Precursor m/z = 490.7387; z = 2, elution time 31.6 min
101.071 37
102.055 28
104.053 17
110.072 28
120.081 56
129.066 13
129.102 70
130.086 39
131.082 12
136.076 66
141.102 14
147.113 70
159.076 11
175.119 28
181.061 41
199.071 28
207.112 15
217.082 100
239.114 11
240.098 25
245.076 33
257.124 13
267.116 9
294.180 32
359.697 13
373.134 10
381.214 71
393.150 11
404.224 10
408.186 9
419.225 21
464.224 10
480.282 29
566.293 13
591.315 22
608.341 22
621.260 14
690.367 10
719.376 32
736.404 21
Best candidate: DEQQVSFK
Conf.: high, 99%
Calculated monoisotopic mass: 979.4611 Da
Precursor mass error: +1.8 ppm
Matched intensity: 63%
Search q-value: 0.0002
Measured neutral mass: 979.463 Da
Residues whose order the peaks leave open: D1-E2
Peaks accounted for: Imm-Q 101.071; Imm-E 102.055; Imm-F 120.081; y1-H2O 129.102; y1-NH3 130.086; y1 147.113; a2 217.082; b2 245.076; int. QQ 257.124; y2 294.180; y6-H2O^2 359.697; b3 373.134; y3 381.214; y4 480.282; y5-NH3 591.315; y5 608.341; y6-NH3 719.376; y6 736.404

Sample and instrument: The material is from Drosophila melanogaster. For digestion, trypsin was used. Measured on Q Exactive (HCD).